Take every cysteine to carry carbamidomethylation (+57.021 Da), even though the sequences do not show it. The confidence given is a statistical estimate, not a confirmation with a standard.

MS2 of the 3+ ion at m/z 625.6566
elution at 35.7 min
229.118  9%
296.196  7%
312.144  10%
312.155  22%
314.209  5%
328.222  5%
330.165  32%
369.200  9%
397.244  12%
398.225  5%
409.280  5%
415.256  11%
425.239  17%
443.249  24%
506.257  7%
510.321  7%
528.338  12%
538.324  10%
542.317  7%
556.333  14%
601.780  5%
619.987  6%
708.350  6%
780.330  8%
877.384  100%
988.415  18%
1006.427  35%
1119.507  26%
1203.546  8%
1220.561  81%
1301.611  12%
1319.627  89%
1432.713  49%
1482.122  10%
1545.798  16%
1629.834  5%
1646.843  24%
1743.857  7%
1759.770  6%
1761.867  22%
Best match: IDTLLVTLEPCNHHGR
ID confidence: high
Mods: only the fixed ones
Molecular formula: C80H131N25O25S
Theoretical neutral mass: 1873.9469 Da
Precursor mass error: +0.6 ppm
Order taken from the database: C11-N12, H14-R16
Fragment matches:
y3	369.200
y4	506.257
y6	780.330
y7	877.384
y8	1006.427
y9	1119.507
y10	1220.561
y11	1319.627
y12	1432.713
y13	1545.798
y14	1646.843
y15	1761.867
b2	229.118
b3	330.165
b4	443.249
b5	556.333
y8-H2O	988.415
y10-H2O^2	601.780
y11-H2O	1301.611
y12-NH3^2	708.350
y15-H2O	1743.857
b3-H2O	312.155
b4-H2O	425.239
b5-H2O	538.324
a4	415.256
a5	528.338
precursor-NH3^3	619.987
internal LVT-H2O	296.196
internal LVT	314.209
internal TLL	328.222

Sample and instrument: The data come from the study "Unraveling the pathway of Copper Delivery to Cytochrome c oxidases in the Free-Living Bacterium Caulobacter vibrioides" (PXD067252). The analysed material came from Caulobacter vibrioides NA1000. Conditions of this sample: strain: NA1000; material: whole cells. Digested with trypsin. Data acquired on timsTOF Pro.